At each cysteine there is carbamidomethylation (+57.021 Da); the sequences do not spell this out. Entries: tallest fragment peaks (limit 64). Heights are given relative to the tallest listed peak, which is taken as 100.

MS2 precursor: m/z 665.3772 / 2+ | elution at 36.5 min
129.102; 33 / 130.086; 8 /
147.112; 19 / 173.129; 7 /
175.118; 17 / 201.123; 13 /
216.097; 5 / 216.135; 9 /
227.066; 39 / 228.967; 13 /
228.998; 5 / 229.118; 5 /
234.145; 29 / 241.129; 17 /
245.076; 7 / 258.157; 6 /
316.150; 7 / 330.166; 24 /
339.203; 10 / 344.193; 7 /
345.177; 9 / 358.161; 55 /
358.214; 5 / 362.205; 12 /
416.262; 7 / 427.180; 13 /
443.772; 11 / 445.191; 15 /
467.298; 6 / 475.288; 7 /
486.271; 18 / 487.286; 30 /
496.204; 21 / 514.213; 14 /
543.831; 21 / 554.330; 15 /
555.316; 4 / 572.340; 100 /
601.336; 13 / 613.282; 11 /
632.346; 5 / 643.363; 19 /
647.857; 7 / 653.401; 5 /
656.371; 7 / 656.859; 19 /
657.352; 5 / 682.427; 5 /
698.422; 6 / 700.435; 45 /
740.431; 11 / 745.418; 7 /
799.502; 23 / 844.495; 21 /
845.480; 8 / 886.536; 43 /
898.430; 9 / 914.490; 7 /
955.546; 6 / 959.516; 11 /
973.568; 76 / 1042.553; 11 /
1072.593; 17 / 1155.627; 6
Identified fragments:
  175.118 y1 +R
  416.262 y3 +QL
  632.346 y5 +SE
  745.418 y6 +I
  844.495 y7 +V
  959.516 y8 +D
  1072.593 y9 +I
  258.157 b2 +TR
  486.271 b4 +ID
  698.422 b6 +VI
  914.490 b8 +SE
  1042.553 b9 +Q
  1155.627 b10 +L
  241.129 b2-NH3
  656.371 precursor-H2O^2+
  656.859 precursor-NH3^2+
Suggested sequence: TRIDVISEQLR
Certainty: firm, 99%
PTMs: none; Elemental formula: C56H100N18O19; Explained intensity: 17%; Bonds covered: 8 of 10

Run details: Recorded for this sample: organism: Metallosphaera javensis; material: whole cells; treatment: none (host monoculture). Peptides were generated by digestion with trypsin. The measurements used Orbitrap Exploris 480 as the mass spectrometer and HCD for fragmentation.